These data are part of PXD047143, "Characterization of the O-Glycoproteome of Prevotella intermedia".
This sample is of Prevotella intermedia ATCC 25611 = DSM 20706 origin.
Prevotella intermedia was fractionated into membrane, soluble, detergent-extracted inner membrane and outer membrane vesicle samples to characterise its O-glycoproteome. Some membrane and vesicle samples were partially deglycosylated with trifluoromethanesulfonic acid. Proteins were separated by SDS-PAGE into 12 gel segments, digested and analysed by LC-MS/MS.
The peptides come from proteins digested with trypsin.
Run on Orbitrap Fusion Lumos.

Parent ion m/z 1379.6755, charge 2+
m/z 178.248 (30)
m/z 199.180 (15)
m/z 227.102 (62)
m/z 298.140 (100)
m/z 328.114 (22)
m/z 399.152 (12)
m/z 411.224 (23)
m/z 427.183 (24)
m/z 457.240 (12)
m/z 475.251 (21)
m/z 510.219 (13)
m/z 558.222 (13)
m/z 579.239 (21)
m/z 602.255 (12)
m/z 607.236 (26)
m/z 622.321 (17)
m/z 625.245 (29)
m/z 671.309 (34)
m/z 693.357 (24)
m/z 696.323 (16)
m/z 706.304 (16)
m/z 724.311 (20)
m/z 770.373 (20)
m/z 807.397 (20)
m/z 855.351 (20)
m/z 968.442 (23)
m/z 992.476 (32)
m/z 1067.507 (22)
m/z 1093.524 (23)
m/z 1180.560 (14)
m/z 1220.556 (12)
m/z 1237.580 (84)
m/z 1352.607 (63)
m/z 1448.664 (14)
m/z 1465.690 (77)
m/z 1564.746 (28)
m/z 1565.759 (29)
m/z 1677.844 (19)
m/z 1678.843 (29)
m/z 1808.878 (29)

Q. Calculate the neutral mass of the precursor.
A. 2757.336 Da, where the mass equals 2 times (m/z − 1.00728).

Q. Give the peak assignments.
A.
- 298.14: internal PEA
- 1237.58: y12
- 1465.69: y14
- 1352.61: y13
- 227.10: internal PE
- 671.31: internal PDDVML
- 992.48: y9
- 1565.76: y15 M+1
- 1808.88: y17
- 625.25: internal PEAPDD
- 1678.84: y16 M+1
- 1564.75: y15
- 693.36: y6
- 427.18: internal PDDV
- 411.22: internal LPEA
- 1093.52: y10
- 328.11: internal PDD
- 475.25: y4
- 807.40: y7
- 1677.84: y16
- 622.32: y5
- 199.18: a2
- 1448.66: y14-NH3
- 1180.56: y11
- 510.22: internal PEAPD
- 558.22: internal PDDVM
- 399.15: internal APDD
- 457.24: y4-H2O
- 1220.56: y12-NH3

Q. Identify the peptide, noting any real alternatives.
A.
1. ILPEAPDDVMLVLDGSTGQNAFEQAK, secure, 99%

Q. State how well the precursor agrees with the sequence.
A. The m/z should be 1379.6838 in theory, so the error is -6.0 ppm.

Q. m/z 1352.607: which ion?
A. For m/z 1352.607, the assignment is y13: the last 13 residues (DGSTGQNAFEQAK), charge 1+.

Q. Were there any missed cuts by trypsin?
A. No, none.

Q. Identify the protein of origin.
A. Signal recognition particle receptor FtsY (ftsY, A0A2A6EEZ0), residues 229 to 254.